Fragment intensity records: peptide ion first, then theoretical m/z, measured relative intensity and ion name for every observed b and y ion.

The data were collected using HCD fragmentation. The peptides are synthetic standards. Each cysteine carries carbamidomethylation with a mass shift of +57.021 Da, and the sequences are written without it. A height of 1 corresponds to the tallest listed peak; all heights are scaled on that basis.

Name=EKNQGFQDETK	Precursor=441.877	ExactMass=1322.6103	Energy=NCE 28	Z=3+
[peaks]
(147.113, 1.00) [y1]|(248.160, 0.38) [y2]|(258.145, 0.21) [b2]|(377.203, 0.12) [y3]|(384.182, 0.14) [y6^2]|
(492.230, 0.81) [y4]|(597.791, 0.16) [y10^2]|(620.289, 0.99) [y5]|(767.357, 0.18) [y6]

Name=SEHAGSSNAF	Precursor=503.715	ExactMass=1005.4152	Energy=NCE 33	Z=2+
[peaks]
(166.086, 1.00) [y1]|(237.123, 0.20) [y2]|(354.141, 0.20) [b3]|(425.178, 0.15) [b4]|(569.231, 0.14) [b6]|
(656.263, 0.14) [b7]|(770.306, 0.56) [b8]|(841.344, 0.25) [b9]

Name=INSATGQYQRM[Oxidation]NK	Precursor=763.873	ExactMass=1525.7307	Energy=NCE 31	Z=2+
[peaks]
(147.113, 0.09) [y1]|(228.134, 0.72) [b2]|(261.156, 0.13) [y2]|(315.166, 0.42) [b3]|(386.203, 0.13) [b4]|
(408.191, 0.13) [y3]|(487.251, 0.09) [b5]|(492.240, 0.05) [y7^2]|(520.751, 0.11) [y8^2]|(544.273, 0.05) [b6]|
(564.292, 0.21) [y4]|(571.275, 0.32) [y9^2]|(606.793, 0.34) [y10^2]|(650.309, 0.83) [y11^2]|(672.331, 0.10) [b7]|
(690.820, 0.08) [b12^2]|(692.351, 0.28) [y5]|(707.331, 1.00) [y12^2]|(855.414, 0.32) [y6]|(983.473, 0.16) [y7]|
(1040.494, 0.68) [y8]|(1119.554, 0.11) [b10]|(1141.542, 0.67) [y9]|(1212.579, 0.27) [y10]|(1266.590, 0.10) [b11]|
(1299.611, 0.37) [y11]|(1413.654, 0.07) [y12]

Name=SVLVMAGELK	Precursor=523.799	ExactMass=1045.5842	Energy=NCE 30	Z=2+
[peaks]
(147.113, 0.20) [y1]|(187.108, 0.77) [b2]|(260.197, 0.18) [y2]|(300.192, 0.42) [b3]|(324.673, 0.02) [y6^2]|
(374.207, 0.02) [y7^2]|(399.260, 0.06) [b4]|(446.261, 0.16) [y4]|(517.298, 0.33) [y5]|(648.339, 1.00) [y6]|
(747.407, 0.70) [y7]|(860.491, 0.98) [y8]

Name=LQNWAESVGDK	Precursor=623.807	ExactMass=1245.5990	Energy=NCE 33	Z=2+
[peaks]
(147.113, 0.42) [y1]|(242.150, 0.83) [b2]|(262.140, 0.08) [y2]|(319.161, 0.31) [y3]|(356.193, 0.32) [b3]|
(418.230, 0.14) [y4]|(505.262, 0.32) [y5]|(542.272, 0.09) [b4]|(613.309, 0.05) [b5]|(634.304, 0.24) [y6]|
(705.341, 0.66) [y7]|(891.421, 0.38) [y8]|(1005.464, 1.00) [y9]

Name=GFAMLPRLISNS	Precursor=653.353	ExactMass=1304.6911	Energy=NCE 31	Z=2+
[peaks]
(106.050, 0.01) [y1]|(205.097, 0.28) [b2]|(220.093, 0.04) [y2]|(276.134, 0.45) [b3]|(307.125, 0.04) [y3]|
(345.201, 0.01) [y6^2]|(387.210, 0.01) [b7^2]|(407.175, 0.11) [b4]|(420.209, 0.01) [y4]|(443.752, 0.01) [b8^2]|
(450.269, 0.01) [y8^2]|(520.259, 0.03) [b5]|(689.394, 0.02) [y6]|(786.447, 1.00) [y7]|(886.497, 0.04) [b8]|
(899.531, 0.28) [y8]|(999.581, 0.11) [b9]|(1030.571, 0.21) [y9]|(1086.613, 0.05) [b10]|(1101.609, 0.16) [y10]

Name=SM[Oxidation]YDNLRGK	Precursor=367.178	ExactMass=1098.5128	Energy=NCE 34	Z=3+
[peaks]
(147.113, 0.93) [y1]|(204.134, 0.17) [y2]|(235.075, 0.19) [b2]|(237.163, 0.07) [y4^2]|(294.185, 0.21) [y5^2]|
(351.698, 0.22) [y6^2]|(360.235, 0.20) [y3]|(433.230, 0.15) [y7^2]|(587.362, 0.81) [y5]|(702.389, 1.00) [y6]|
(865.453, 0.08) [y7]

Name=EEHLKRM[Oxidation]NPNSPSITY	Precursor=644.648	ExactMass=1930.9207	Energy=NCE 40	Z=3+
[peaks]
(182.081, 1.00) [y1]|(255.121, 0.01) [b4^2]|(259.092, 0.01) [b2]|(283.129, 0.54) [y2]|(396.151, 0.47) [b3]|
(470.737, 0.01) [b7^2]|(509.235, 0.10) [b4]|(527.759, 0.04) [b8^2]|(576.285, 0.02) [b9^2]|(580.298, 0.01) [y5]|
(633.306, 0.06) [b10^2]|(637.330, 0.02) [b5]|(667.330, 0.02) [y6]|(676.822, 0.10) [b11^2]|(725.349, 0.02) [b12^2]|
(768.865, 0.06) [b13^2]|(793.432, 0.03) [b6]|(940.467, 0.01) [b7]|(1054.510, 0.04) [b8]|(1265.606, 0.01) [b10]|
(1352.638, 0.01) [b11]

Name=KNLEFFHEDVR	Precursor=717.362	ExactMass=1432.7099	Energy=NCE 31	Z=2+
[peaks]
(175.119, 0.11) [y1]|(243.145, 0.06) [b2]|(274.187, 1.00) [y2]|(356.229, 0.04) [b3]|(389.214, 0.07) [y3]|
(485.272, 0.04) [b4]|(518.257, 0.05) [y4]|(655.316, 0.17) [y5]|(802.384, 0.25) [y6]|(949.453, 0.45) [y7]|
(1078.495, 0.33) [y8]|(1160.537, 0.46) [b9]|(1191.579, 0.24) [y9]|(1305.622, 0.19) [y10]

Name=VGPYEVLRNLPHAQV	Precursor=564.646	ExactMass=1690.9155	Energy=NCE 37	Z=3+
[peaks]
(118.086, 0.20) [y1]|(157.097, 0.53) [b2]|(246.145, 0.31) [y2]|(254.150, 0.06) [b3]|(317.182, 0.18) [y3]|
(454.241, 0.34) [y4]|(514.780, 0.06) [b9^2]|(524.307, 0.30) [y9^2]|(546.256, 0.06) [b5]|(551.294, 1.00) [y5]|
(571.322, 0.07) [b10^2]|(573.841, 0.26) [y10^2]|(638.362, 0.55) [y11^2]|(664.378, 0.06) [y6]|(719.894, 0.94) [y12^2]|
(758.408, 0.10) [b7]|(768.420, 0.32) [y13^2]|(778.421, 0.05) [y7]|(796.931, 0.49) [y14^2]|(934.522, 0.17) [y8]|
(1047.606, 0.22) [y9]|(1146.674, 0.17) [y10]|(1275.717, 0.11) [y11]

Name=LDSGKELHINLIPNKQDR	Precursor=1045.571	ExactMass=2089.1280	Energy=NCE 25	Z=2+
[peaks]
(175.119, 0.20) [y1]|(290.146, 0.01) [y2]|(418.204, 0.04) [y3]|(501.267, 0.03) [b5]|(546.299, 0.02) [y4]|
(630.309, 0.08) [b6]|(660.342, 0.01) [y5]|(730.920, 0.03) [y12^2]|(743.393, 0.13) [b7]|(757.395, 0.69) [y6]|
(795.442, 0.04) [y13^2]|(870.479, 0.12) [y7]|(880.452, 0.17) [b8]|(888.000, 0.04) [y15^2]|(931.516, 1.00) [y16^2]|
(983.563, 0.05) [y8]|(989.029, 0.03) [y17^2]|(993.536, 0.21) [b9]|(1097.606, 0.27) [y9]|(1107.579, 0.06) [b10]|
(1210.690, 0.13) [y10]|(1220.663, 0.10) [b11]|(1333.747, 0.36) [b12]|(1347.749, 0.14) [y11]|(1460.833, 0.06) [y12]|
(1589.876, 0.03) [y13]|(1672.938, 0.02) [b15]|(1916.024, 0.06) [b17]

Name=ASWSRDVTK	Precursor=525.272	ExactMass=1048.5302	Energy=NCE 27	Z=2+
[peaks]
(147.113, 0.92) [y1]|(159.076, 0.25) [b2]|(248.160, 0.73) [y2]|(345.156, 0.02) [b3]|(347.229, 0.69) [y3]|
(352.162, 0.04) [b6^2]|(401.696, 0.04) [b7^2]|(432.188, 0.02) [b4]|(446.238, 1.00) [y7^2]|(452.220, 0.11) [b8^2]|
(462.256, 0.05) [y4]|(489.754, 0.92) [y8^2]|(588.289, 0.07) [b5]|(618.357, 0.07) [y5]|(703.316, 0.70) [b6]|
(705.389, 0.31) [y6]|(802.384, 0.55) [b7]|(891.468, 0.26) [y7]|(903.432, 0.72) [b8]|(978.500, 0.05) [y8]

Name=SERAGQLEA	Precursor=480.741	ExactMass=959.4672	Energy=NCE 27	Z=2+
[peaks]
(217.082, 0.03) [b2]|(219.098, 0.11) [y2]|(315.154, 0.10) [b6^2]|(332.182, 0.05) [y3]|(371.696, 0.18) [b7^2]|
(373.183, 0.05) [b3]|(436.217, 0.15) [b8^2]|(444.220, 0.03) [b4]|(501.242, 0.05) [b5]|(629.300, 0.74) [b6]|
(742.384, 1.00) [b7]|(744.400, 0.04) [y7]|(871.427, 0.16) [b8]